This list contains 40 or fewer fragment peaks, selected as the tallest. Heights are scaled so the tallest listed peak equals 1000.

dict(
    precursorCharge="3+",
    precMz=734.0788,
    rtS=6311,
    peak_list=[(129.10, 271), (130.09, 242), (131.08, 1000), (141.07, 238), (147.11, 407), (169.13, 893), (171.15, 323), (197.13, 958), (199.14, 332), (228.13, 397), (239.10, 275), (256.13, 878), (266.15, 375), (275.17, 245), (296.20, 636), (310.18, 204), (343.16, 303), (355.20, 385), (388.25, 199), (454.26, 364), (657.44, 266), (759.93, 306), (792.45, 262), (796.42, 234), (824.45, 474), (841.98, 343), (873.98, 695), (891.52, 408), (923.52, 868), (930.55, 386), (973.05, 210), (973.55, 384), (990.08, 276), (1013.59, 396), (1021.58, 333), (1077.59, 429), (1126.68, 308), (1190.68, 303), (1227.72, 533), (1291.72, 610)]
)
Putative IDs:
1) (cam)-TPVVVENITLM(ox)C(cam)LRILQK (moderate, 80%)
Peak labels: y1-18 at 129.10; y1-17 at 130.09; a1 at 131.08; y1 at 147.11; internal-PV-28 at 169.13; internal-VV-28 at 171.15; internal-PV at 197.13; internal-VV at 199.14; a2 at 228.13; b2 at 256.13; y2 at 275.17; internal-PVV at 296.20; internal-VEN at 343.16; b3 at 355.20; y3 at 388.25; b4 at 454.26; y5 at 657.44; y12^2 at 759.93; y13-64^2 at 792.45; b7 at 796.42; y13^2 at 824.45; y14-64^2 at 841.98; y14^2 at 873.98; y15-64^2 at 891.52; y15^2 at 923.52; y7 at 930.55; y16^2 at 973.05; y16^2 isotope at 973.55; y8-64 at 1013.59; y17^2 at 1021.58; y8 at 1077.59; y9-64 at 1126.68; y9 at 1190.68; y10-64 at 1227.72; y10 at 1291.72

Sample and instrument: Enzyme: trypsin. Instrument used: Orbitrap Exploris 480. Fragmentation used: HCD.